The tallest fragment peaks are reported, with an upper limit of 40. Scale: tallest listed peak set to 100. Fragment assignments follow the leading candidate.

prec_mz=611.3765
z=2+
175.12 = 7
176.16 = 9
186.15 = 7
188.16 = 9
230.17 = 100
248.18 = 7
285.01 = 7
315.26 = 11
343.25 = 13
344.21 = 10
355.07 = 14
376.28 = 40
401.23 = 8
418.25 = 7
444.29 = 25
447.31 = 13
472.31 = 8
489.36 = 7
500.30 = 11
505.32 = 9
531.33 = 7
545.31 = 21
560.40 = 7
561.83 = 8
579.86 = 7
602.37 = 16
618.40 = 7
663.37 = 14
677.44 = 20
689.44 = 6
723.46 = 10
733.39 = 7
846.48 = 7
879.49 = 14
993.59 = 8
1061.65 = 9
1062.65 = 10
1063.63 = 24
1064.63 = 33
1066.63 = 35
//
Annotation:
  230.17 whole tag
  315.26 a1
  343.25 b1
  376.28 y1
  489.36 y2
  545.31 b3
  602.37 prec-H2O 2+
  677.44 y4
  733.39 b5
  846.48 b6
  879.49 y6
Peptide matches:
1. [TMT6plex]-LSDSTLK[TMT6plex] 0.90
Mods: a TMT 6/10/11-plex tag on the N-terminus and a TMT 6/10/11-plex tag on K7
Formula: C48[13C]8H98N10[15N]2O17
Monoisotopic mass: 1220.7382 Da
Precursor error: +0.2 ppm
Explained intensity: 43%
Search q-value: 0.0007

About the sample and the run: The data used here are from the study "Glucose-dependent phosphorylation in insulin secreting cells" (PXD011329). The specimen is from Rattus norvegicus. Sample conditions: strain: INS-1E; material: cell lysate; medium: Krebs-Ringer bicarbonate HEPES buffer; multiplexed conditions: high glucose 16.7 mM and low glucose 2.5 mM at 5, 30 and 60 min. Digestion: trypsin. MS used: LTQ Orbitrap Elite.